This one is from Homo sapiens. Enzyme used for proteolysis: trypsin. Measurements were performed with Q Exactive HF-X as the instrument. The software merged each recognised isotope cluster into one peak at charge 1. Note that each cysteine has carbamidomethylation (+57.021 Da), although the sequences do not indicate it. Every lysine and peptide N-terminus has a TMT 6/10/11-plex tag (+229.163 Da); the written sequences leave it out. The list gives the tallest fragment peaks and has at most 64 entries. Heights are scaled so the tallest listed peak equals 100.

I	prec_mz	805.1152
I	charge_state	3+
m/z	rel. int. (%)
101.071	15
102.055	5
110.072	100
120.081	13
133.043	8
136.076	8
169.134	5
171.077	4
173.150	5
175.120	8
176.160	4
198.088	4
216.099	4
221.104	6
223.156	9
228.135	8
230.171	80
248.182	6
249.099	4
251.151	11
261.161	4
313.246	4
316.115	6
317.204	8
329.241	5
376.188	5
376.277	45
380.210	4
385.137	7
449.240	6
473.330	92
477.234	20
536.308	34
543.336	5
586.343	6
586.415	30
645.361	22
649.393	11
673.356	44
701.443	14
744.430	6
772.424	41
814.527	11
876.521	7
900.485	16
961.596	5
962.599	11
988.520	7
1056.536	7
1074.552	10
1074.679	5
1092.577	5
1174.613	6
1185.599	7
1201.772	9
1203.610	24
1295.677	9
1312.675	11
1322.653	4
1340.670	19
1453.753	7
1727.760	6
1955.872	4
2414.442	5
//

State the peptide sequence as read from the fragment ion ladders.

Given a precursor m/z of 805.1152 and a charge of 3+, the neutral mass equals 2412.324 Da.

y-ion series, C-terminus onward, starting at 19.018 (water plus a proton):
y1 376.277: +357.259 = K(+229.16)
y2 473.330: +97.053 = P
y3 586.415: +113.085 = L/I
y4 701.443: +115.028 = D
y5 814.527: +113.084 = L/I
y6 961.596: +147.069 = F
y7 1074.679: +113.083 = L/I
From: last y ion; to: whole peptide (MH+); difference: 1338.65 = residues left unassigned

The b ions, taken from the N-terminus, build up from a proton (1.007):
b1 317.204: +316.197 = S with the terminal +229.16
b2 477.234: +160.030 = C(+57.02)
b4 673.356: +196.122 = a gap that fits P + V (order open)
b5 772.424: +99.068 = V
b6 900.485: +128.061 = Q
b8 1074.552: +174.067 = a mass that would fit S + S

Between the cleavages of b 1074.552 and y 1074.679, by the precursor mass: 265.11 = a gap that fits H + Q (order open)

Result: SC[196.122]VQ[174.067][265.11]LFLDLPK, incomplete where a mass is shown. Read L as L or I.

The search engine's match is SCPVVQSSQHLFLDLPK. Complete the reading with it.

196.122: PV, 196.121 by calculation
174.067: SS, 174.064 by calculation
265.11: QH, 265.117 by calculation
Total: 2412.324 Da calculated, 2412.324 Da from the precursor.

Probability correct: 99%
Fragment matches: {"110.072": "imm. H", "473.330": "y2", "230.171": "tag ion", "376.277": "y1", "673.356": "b4", "772.424": "b5", "586.415": "y3", "645.361": "a4", "477.234": "b2", "900.485": "b6", "101.071": "imm. Q", "701.443": "y4", "120.081": "imm. F", "251.151": "internal-HL", "814.527": "y5", "1074.552": "b8", "223.156": "internal-HL-28", "133.043": "imm. C(cam)", "228.135": "internal-VQ", "317.204": "b1", "1056.536": "b8-18", "449.240": "a2", "744.430": "a5", "961.596": "y6", "1074.679": "y7", "376.188": "internal-FLD", "261.161": "internal-LF", "1322.653": "b10-17", "216.099": "internal-QS", "198.088": "internal-QS-18"}